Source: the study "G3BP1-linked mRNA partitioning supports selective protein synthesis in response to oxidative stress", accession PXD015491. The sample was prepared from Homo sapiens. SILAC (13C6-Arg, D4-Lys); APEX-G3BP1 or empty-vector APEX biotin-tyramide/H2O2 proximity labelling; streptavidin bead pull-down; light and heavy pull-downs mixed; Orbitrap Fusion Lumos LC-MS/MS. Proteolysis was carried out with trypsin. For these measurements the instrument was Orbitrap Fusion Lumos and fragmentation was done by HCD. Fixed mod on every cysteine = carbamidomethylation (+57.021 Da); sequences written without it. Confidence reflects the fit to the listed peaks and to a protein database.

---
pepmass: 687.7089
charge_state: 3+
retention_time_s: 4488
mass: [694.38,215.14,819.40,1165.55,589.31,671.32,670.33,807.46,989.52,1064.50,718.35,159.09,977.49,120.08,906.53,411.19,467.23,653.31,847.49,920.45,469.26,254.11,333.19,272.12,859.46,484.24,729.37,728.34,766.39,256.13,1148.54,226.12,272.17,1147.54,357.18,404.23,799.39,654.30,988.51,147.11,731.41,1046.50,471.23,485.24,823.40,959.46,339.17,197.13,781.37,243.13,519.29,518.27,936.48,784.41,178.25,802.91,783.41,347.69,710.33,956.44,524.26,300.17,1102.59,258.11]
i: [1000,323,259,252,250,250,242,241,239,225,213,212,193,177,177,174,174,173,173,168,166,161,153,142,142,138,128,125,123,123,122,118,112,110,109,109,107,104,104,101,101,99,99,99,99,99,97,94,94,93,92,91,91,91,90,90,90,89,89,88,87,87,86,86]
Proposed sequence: EIADLGEALATAVIPQWQK(+8)
Assignment confidence: fairly confident
Modified residues: a heavy SILAC label on K19 | Theoretical neutral mass: 2060.1034 Da | Error: +0.7 ppm | Share of listed intensity explained: 30% | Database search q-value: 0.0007 | From protein: Alanine--tRNA ligase, cytoplasmic (AARS1, P49588) | Residues: 794-812
Annotation: 159.09 [Imm-W] | 215.14 [a2] | 243.13 [b2] | 258.11 [int. GEA] | 347.69 [y5^2] | 357.18 [int. ADLG] | 404.23 [y6^2] | 411.19 [b4-H2O] | 469.26 [y3] | 694.38 [y5] | 781.37 [b8-H2O] | 799.39 [b8] | 807.46 [y6] | 906.53 [y7]